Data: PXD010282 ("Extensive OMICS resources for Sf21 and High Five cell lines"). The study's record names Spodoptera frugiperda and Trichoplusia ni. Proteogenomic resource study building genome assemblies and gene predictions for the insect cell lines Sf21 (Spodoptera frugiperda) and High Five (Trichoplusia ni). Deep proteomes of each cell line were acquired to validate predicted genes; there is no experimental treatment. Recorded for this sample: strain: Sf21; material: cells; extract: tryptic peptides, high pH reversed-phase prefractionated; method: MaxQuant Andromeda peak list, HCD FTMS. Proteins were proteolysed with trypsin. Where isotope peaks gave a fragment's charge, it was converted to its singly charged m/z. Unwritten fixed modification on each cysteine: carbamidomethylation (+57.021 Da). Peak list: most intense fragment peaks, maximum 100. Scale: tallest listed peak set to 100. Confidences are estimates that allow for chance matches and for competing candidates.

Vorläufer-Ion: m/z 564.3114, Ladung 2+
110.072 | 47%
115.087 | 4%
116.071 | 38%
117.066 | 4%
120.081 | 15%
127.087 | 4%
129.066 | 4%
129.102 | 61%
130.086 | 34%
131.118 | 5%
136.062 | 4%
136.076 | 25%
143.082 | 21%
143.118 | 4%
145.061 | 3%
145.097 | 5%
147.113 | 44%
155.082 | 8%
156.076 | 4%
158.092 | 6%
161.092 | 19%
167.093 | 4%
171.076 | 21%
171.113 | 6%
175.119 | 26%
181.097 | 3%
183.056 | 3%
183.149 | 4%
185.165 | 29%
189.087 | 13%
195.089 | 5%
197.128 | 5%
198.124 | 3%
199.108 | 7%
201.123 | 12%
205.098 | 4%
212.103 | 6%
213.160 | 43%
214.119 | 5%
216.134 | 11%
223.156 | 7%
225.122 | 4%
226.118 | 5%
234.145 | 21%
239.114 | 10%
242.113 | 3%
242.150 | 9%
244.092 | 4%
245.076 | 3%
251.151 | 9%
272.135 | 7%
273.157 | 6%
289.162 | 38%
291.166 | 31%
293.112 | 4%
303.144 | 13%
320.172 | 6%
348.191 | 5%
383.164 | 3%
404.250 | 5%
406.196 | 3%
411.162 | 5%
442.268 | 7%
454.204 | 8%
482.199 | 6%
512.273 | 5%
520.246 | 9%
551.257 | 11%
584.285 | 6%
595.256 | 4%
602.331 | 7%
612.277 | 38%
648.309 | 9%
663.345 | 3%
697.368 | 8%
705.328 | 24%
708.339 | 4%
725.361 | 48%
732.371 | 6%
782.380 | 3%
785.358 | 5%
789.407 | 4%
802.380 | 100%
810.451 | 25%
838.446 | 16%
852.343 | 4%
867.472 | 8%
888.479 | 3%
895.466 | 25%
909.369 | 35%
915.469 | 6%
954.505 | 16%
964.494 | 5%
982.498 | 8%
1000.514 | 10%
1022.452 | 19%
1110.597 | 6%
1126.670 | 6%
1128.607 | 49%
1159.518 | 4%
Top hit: IVIPGGAGGSGSR
Match probability: 99%
PTMs: none
Chemical formula: C47H82N16O16
Theoretical neutral mass: 1126.6095 Da
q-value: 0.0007
Stretches of unproven order: I1-V2, G6-A7, G8-S12
Peak annotations:
ion	m/z
y1-NH3	158.092
y1	175.119
a2	185.165
b2	213.160
y6	520.246
y8	648.309
y9	705.328
y10-NH3	785.358
y10	802.380
y11	915.469